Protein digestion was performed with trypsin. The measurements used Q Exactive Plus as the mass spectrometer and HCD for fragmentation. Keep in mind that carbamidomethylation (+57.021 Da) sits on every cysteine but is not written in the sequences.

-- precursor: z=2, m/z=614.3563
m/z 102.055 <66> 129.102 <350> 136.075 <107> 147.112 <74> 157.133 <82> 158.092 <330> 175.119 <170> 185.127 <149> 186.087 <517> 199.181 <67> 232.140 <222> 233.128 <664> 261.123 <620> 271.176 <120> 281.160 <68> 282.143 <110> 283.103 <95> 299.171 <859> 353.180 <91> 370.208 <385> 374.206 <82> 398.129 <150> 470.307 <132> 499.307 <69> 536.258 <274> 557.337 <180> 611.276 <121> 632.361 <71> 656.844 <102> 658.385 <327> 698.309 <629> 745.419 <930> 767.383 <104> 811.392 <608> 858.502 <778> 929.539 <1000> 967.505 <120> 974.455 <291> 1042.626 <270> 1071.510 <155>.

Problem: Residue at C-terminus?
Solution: Arginine, symbol R.

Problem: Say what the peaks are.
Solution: y(1) at 175.119; y(4) at 470.307; y(5) at 557.337; y(6) at 658.385; y(7) at 745.419; y(8) at 858.502; y(9) at 929.539; y(10) at 1042.626; b(2) at 186.087; b(3) at 299.171; b(4) at 370.208; b(3)-H2O at 281.160; b(3)-NH3 at 282.143; b(4)-NH3 at 353.180; a(2) at 158.092; a(3) at 271.176; int. AL-CO at 157.133; int. AL at 185.127

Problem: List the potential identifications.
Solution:
* NALALSTSPVVR (0.99)
Looks chimeric with: GVPYISTYDGR, charge 2, m/z 614.30; its peaks: y(2) at 232.140; y(5) at 611.276; y(6) at 698.309; y(7) at 811.392; y(8) at 974.455; y(9) at 1071.510